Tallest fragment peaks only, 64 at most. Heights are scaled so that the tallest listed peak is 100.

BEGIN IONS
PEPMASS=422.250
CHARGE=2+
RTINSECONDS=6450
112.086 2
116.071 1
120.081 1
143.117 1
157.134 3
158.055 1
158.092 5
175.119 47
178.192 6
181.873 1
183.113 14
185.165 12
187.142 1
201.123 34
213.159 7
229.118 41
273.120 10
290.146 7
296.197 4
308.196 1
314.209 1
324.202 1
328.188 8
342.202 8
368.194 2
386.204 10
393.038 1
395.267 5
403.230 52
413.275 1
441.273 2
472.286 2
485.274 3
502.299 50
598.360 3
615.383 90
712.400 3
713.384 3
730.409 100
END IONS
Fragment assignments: 175.12 = y1, 290.15 = y2, 403.23 = y3, 502.30 = y4, 615.38 = y5, 308.20 = y5^2, 730.41 = y6, 229.12 = b2, 342.20 = b3, 441.27 = b4, 158.09 = y1-NH3, 273.12 = y2-NH3, 386.20 = y3-NH3, 485.27 = y4-NH3, 598.36 = y5-NH3, 712.40 = y6-H2O, 713.38 = y6-NH3, 201.12 = a2, 314.21 = a3, 413.28 = a4, 185.17 = int LV-CO, 213.16 = int LV, 328.19 = int DLV, 112.09 = imm. R-NH3
Candidate sequences:
  LDLVIS[+27.9949]R	45%
  LDLVLS[+27.9949]R	45%
Neutral mass: 842.485 Da

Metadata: The sample derives from Homo sapiens. Sample conditions: material: retinal pigment epithelium, organelle-enriched fraction; clinical group: no AMD (Minnesota Grading System stage 1). Digestion protease: trypsin. Instrument used: Orbitrap Fusion Lumos.